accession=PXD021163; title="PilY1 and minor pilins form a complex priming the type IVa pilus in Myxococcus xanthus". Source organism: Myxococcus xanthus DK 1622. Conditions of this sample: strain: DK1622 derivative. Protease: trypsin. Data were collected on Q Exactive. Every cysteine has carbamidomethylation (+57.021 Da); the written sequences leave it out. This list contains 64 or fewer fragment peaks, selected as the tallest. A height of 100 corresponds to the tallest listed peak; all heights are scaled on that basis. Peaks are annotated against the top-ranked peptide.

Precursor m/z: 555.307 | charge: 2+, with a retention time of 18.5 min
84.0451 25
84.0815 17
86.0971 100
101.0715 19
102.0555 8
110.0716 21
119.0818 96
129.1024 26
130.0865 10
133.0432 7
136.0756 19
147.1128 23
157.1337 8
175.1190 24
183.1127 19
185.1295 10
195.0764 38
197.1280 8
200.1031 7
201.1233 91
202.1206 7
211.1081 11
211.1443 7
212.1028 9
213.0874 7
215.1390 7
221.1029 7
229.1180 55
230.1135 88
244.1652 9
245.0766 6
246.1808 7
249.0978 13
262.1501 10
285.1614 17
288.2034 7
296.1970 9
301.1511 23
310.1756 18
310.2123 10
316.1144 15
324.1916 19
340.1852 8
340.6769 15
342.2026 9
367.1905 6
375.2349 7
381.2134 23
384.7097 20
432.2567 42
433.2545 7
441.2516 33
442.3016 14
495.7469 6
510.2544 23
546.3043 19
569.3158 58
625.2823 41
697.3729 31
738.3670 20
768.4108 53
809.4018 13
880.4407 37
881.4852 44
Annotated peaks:
y1	175.1190
y2	262.1501
y3	375.2349
y4	432.2567
y5	569.3158
y5++	285.1614
y6	697.3729
y7	768.4108
y7++	384.7097
y8++	441.2516
b2	229.1180
b3	342.2026
y6-H2O++	340.1852
y6-NH3++	340.6769
b2-H2O	211.1081
b3-H2O	324.1916
a1	102.0555
a2	201.1233
p-H2O++	546.3043
internal LA-CO	157.1337
internal LA	185.1295
internal AQ	200.1031
imm. E-H2O	84.0451
imm. L/I	86.0971
imm. Q	101.0715
imm. H	110.0716
Matches:
  EVLAQHGLSR, 99%
Molecular formula: C47H80N16O15 | Calculated mass: 1108.5989 Da | Bond coverage: 8 of 9 | Observed mass: 1108.599 Da